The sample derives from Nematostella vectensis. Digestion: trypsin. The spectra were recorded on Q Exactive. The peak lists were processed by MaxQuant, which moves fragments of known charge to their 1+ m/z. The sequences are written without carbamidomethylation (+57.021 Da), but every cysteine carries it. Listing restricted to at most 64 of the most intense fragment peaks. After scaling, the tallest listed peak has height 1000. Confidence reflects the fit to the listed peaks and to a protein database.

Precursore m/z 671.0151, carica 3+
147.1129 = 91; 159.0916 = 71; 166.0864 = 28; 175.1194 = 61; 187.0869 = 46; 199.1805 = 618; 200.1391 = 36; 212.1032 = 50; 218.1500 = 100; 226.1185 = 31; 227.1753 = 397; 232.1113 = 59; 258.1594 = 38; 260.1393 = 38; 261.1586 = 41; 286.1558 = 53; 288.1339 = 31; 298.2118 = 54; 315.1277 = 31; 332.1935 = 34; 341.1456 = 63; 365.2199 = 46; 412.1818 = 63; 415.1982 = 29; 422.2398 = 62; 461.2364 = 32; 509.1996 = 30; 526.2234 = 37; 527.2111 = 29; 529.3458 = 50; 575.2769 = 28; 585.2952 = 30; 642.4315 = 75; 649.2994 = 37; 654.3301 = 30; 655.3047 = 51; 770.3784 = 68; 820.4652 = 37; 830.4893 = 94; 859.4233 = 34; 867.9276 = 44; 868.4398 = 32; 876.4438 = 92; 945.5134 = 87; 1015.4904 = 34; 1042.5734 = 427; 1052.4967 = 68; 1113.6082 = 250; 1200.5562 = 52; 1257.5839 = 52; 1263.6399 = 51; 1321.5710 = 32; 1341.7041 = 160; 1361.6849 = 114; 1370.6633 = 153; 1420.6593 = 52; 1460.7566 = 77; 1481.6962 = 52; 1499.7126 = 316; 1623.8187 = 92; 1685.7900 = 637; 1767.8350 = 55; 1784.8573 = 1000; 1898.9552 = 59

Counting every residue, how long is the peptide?
Residue count: 17.

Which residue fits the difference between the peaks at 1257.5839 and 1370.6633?
Spacing 113.0794 -> leucine or isoleucine (L/I), residue mass 113.0841.

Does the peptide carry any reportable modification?
No, nothing to report.

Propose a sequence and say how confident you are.
1. LIVWELTRDDANYGFAK | 0.99

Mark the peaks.
  147.1129 y1
  218.1500 y2
  365.2199 y3
  422.2398 y4
  770.3784 y7
  1257.5839 y11
  1370.6633 y12
  1499.7126 y13
  1685.7900 y14
  1784.8573 y15
  227.1753 b2
  200.1391 y2-H2O
  1481.6962 y13-H2O
  1767.8350 y15-NH3
  199.1805 a2
  258.1594 int. VW-CO
  286.1558 int. VW
  415.1982 int. VWE
  159.0916 imm. W

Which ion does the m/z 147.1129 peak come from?
At m/z 147.1129: y1, corresponding to the last residue (K), charge 1+.

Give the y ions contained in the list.
y1, y2, y3, y4, y7, y11, y12, y13, y14 and y15.

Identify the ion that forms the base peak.
Assignment for m/z 1784.8573: y15, i.e. the last 15 residues (VWELTRDDANYGFAK), charge 1+.